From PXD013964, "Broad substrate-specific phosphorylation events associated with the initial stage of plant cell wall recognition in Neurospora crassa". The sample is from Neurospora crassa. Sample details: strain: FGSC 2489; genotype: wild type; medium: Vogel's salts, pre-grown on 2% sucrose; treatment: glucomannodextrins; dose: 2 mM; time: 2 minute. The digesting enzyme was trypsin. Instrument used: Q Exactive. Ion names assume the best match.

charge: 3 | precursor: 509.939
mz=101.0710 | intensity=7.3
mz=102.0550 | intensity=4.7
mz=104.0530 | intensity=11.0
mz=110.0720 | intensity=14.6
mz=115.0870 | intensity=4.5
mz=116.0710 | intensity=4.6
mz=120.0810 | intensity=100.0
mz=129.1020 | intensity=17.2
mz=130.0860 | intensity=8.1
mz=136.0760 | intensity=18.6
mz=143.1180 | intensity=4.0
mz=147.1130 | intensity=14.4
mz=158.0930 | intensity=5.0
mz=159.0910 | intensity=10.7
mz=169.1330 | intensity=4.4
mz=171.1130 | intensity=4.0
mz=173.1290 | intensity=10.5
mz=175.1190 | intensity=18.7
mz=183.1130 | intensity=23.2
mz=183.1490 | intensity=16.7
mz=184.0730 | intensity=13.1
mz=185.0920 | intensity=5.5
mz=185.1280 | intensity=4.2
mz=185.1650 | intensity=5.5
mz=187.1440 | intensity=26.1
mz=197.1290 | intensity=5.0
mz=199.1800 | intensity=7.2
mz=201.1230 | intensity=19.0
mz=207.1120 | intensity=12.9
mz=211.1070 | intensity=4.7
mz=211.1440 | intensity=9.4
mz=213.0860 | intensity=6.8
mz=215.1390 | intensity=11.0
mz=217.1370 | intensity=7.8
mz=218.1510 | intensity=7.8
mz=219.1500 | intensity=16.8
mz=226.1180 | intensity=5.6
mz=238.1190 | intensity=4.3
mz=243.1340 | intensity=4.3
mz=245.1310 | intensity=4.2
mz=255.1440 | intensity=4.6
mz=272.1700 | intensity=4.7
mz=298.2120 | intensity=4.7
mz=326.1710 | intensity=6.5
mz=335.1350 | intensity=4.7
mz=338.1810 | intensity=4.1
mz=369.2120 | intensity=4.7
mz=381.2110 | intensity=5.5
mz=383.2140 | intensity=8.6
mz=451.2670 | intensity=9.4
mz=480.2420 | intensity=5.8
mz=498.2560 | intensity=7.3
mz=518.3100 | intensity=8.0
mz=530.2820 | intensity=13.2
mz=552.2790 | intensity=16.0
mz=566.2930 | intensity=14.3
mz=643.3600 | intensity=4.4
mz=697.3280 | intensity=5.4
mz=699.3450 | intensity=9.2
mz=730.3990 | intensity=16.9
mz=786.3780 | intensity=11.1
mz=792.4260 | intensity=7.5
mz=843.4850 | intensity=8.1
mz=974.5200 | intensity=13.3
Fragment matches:
y1 +K	147.1130
y2 +A	218.1510
y3 +Y	381.2110
y5 +GN	552.2790
y6 +F	699.3450
y7 +S	786.3780
b2 +TL	215.1390
y1-18	129.1020
y1-17	130.0860
y2-17	201.1230
b2-18	197.1290
b3-18	326.1710
b5-18	498.2560
a2	187.1440
int ALL	298.2120
int GNY	335.1350
imm. E	102.0550
imm. F	120.0810
imm. Y	136.0760
Top hit: TLETALLSFGNYAK
Est. probability: 0.99
Alternative assignments: none
Formula: C70H110N16O22
Bonds covered: 7 of 13
From protein: Phosphoglycerate mutase (NCU05116, Q1K5M3)
Species: Neurospora crassa